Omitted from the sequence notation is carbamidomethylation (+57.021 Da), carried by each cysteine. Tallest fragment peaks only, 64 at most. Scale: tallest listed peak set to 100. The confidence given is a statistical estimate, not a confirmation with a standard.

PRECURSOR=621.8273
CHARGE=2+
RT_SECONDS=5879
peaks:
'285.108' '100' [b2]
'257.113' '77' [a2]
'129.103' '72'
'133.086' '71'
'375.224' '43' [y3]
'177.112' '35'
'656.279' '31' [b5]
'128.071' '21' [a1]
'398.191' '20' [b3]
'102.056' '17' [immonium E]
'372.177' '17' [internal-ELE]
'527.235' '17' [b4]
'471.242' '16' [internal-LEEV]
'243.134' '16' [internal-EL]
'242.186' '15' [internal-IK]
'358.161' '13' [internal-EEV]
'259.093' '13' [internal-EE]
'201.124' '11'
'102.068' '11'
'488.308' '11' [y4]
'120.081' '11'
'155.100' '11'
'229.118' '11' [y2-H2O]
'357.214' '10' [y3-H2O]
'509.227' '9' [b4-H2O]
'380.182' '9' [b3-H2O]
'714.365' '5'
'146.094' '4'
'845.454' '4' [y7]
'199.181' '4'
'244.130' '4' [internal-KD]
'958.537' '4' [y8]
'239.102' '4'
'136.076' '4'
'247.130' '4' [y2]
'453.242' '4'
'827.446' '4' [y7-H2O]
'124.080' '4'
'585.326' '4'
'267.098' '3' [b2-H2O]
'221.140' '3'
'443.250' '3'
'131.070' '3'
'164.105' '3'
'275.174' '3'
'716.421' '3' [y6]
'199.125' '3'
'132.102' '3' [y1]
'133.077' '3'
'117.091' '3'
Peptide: [Delta:H(2)C(2)]-EELEEVIKDI
Posterior probability: 90%
Alternatives: none
Modified residues: an acetaldehyde adduct on the N-terminus; Calculated mass: 1241.6391 Da; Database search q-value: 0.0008; Precursor neutral mass: 1241.640 Da; Residues whose order the peaks leave open: E1-E2

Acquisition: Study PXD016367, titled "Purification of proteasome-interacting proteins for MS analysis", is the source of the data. Sampled organism(s): Homo sapiens. The study screens for proteins that interact with the proteasome in human HCT116 cells. Cells with an endogenous PSMD6-EGFP-3xFLAG knock-in and untagged wild-type cells were formaldehyde cross-linked, and proteasome complexes were affinity-purified with anti-FLAG beads for LC-MS/MS, with wild type as the background control. The sample: strain: HCT116; material: cells; genotype: PSMD6-EGFP-3xFLAG knock-in (homozygous); treatment: formaldehyde cross-linking 0.2%; extract: anti-FLAG pull-down, FLAG peptide elution. Cleaved with trypsin. Instrument: Q Exactive (fragmentation by HCD).